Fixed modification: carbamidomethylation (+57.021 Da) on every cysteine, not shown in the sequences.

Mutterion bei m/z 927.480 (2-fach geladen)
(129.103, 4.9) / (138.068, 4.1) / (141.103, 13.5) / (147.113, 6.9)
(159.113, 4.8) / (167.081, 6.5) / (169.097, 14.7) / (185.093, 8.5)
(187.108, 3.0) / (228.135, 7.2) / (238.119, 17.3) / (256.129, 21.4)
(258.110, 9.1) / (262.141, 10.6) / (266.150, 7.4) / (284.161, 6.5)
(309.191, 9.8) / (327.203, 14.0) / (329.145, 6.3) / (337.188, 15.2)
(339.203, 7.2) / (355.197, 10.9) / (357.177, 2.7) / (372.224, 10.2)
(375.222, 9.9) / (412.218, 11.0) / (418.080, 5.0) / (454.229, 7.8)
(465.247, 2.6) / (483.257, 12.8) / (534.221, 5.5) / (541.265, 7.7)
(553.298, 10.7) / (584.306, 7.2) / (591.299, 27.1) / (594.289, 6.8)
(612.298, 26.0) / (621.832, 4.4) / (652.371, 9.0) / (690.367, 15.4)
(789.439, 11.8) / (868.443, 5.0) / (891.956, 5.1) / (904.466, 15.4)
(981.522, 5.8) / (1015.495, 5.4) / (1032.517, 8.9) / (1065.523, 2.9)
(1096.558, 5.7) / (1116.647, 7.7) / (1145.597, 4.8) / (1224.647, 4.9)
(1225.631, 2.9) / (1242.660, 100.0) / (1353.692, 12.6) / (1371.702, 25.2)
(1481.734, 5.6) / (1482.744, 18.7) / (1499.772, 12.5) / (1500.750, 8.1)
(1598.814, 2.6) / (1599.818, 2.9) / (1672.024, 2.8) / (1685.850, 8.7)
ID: APSVQEPLQDVVSELDK
Conf.: 0.99
Other candidates: none
PTMs: none
Formula: C80H132N20O30
Share of listed intensity explained: 89%
Bonds covered: 15 of 16
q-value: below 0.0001
Source protein: Titin (sls, Q9I7U4)
Protein positions: 17472-17488
Organism: Drosophila melanogaster
Measured neutral mass: 1852.945 Da
Order taken from the database: S13-E14
Assigned peaks:
* 147.11 = y1
* 262.14 = y2
* 375.22 = y3
* 591.30 = y5
* 690.37 = y6
* 789.44 = y7
* 904.47 = y8
* 1032.52 = y9
* 1145.60 = y10
* 1242.66 = y11
* 621.83 = y11^2
* 1371.70 = y12
* 1499.77 = y13
* 1598.81 = y14
* 1685.85 = y15
* 891.96 = y16^2
* 169.10 = b2
* 256.13 = b3
* 355.20 = b4
* 483.26 = b5
* 612.30 = b6
* 1065.52 = b10
* 129.10 = y1-18
* 1015.50 = y9-17
* 1224.65 = y11-18
* 1225.63 = y11-17
* 1353.69 = y12-18
* 1481.73 = y13-18
* 1482.74 = y13-17
* 238.12 = b3-18
* 337.19 = b4-18
* 465.25 = b5-18
* 594.29 = b6-18
* 141.10 = a2
* 228.14 = a3
* 327.20 = a4
* 584.31 = a6
* 159.11 = int. SV-28
* 167.08 = int. PS-18
* 185.09 = int. PS
* 187.11 = int. SV
* 258.11 = int. QE
* 266.15 = int. PSV-18
* 284.16 = int. PSV
* 339.20 = int. PLQ
* 357.18 = int. VQE
* 412.22 = int. PSVQ
* 454.23 = int. VQEP
* 541.27 = int. PSVQE
* 553.30 = int. PLQDV
* 652.37 = int. PLQDVV
* 1599.82 = y14 M+1

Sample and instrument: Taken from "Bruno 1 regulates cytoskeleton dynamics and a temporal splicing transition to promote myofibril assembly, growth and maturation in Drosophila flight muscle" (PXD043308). Source organism: Drosophila melanogaster. Experimental condition: material: flight muscle. The peptides come from proteins digested with trypsin. Run on Q Exactive HF, fragmented with HCD.